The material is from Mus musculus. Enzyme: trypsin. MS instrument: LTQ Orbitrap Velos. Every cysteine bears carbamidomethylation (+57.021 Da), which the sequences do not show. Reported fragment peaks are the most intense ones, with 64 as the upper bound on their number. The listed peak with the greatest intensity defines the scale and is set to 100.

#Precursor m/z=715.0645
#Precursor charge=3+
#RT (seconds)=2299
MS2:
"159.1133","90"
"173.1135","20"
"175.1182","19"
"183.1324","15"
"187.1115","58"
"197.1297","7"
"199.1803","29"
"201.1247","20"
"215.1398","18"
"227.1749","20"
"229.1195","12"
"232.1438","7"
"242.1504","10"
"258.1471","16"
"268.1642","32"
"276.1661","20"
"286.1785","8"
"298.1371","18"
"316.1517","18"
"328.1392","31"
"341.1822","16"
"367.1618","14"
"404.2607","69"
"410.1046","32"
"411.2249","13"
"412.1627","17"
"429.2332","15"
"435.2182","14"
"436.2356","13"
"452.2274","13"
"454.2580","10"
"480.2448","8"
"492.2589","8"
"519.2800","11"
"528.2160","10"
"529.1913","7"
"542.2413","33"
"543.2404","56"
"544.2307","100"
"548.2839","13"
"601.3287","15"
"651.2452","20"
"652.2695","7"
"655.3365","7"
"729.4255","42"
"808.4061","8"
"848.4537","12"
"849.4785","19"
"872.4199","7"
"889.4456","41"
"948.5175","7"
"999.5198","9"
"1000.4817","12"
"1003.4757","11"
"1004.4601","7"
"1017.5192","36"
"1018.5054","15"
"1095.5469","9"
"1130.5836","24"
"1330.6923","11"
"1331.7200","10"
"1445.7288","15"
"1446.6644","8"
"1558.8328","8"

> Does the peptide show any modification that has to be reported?
No, none.

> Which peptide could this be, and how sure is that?
SVATLILDSLLQCPIDTRK (firm)

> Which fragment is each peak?
a2	159.1133
y3	404.2607
b2	187.1115
y6	729.4255
y7	889.4456
y8	1017.5192
y9	1130.5836
int. LDS-H2O	298.1371
int. LDS	316.1517
b3	258.1471
b4-H2O	341.1822
y12	1445.7288
int. ILDS	429.2332
y8-NH3	1000.4817
y11	1330.6923
y4	519.2800
b5-H2O	454.2580
y8-H2O	999.5198
y13	1558.8328
y7-NH3	872.4199